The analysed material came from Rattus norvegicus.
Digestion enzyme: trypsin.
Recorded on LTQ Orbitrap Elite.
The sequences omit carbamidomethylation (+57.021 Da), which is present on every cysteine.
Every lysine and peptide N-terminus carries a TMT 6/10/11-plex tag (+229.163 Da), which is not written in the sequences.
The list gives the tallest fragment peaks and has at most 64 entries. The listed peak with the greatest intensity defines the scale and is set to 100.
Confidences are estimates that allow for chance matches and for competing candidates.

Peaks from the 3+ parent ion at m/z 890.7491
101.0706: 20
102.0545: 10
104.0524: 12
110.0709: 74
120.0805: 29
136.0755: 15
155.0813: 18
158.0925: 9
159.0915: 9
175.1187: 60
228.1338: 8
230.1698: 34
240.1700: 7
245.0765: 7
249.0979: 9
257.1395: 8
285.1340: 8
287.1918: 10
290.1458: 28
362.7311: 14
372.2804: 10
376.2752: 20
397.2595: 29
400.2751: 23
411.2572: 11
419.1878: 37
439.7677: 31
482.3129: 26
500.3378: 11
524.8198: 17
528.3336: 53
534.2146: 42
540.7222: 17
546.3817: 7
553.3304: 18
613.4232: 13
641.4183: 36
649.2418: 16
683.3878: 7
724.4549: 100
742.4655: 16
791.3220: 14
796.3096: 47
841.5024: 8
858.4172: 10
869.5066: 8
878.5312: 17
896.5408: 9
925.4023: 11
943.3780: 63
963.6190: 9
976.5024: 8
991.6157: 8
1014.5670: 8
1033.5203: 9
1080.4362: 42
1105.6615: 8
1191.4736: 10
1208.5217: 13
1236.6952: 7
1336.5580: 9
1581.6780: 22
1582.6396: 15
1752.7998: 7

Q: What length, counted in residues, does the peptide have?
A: 21 residues in total.

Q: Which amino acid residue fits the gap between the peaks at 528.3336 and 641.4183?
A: The difference is 113.0847, which corresponds to leucine or isoleucine (L/I), residue mass 113.0841.

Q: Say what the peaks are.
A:
175.1187  y1 +R
290.1458  y2 +D
419.1878  y3 +E
534.2146  y4 +D
649.2418  y5 +D
796.3096  y6 +F
943.3780  y7 +F
1080.4362  y8 +H
540.7222  y8++
1336.5580  y10 +QQ
791.3220  y13++ +GGM
287.1918  b1 +G
400.2751  b2 +L
528.3336  b3 +Q
641.4183  b4 +L
976.5024  b7 +T[Phospho]PG
158.0925  y1-NH3
1191.4736  y9-NH3
724.4549  b5-H3PO4
878.5312  b7-H3PO4
991.6157  b8-H3PO4
1105.6615  b10-H3PO4
1236.6952  b11-H3PO4
372.2804  a2
500.3378  a3
613.4232  a4
155.0813  int. PG
228.1338  int. GIG
245.0765  int. DE
257.1395  int. HF-CO
285.1340  int. HF
101.0706  imm. Q
102.0545  imm. E
104.0524  imm. M
110.0709  imm. H
120.0805  imm. F
230.1698  whole tag

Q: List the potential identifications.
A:
1. GLQLT[Phospho]PGIGGMQQHFFDDEDR (99%)

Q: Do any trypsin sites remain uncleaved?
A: None were missed.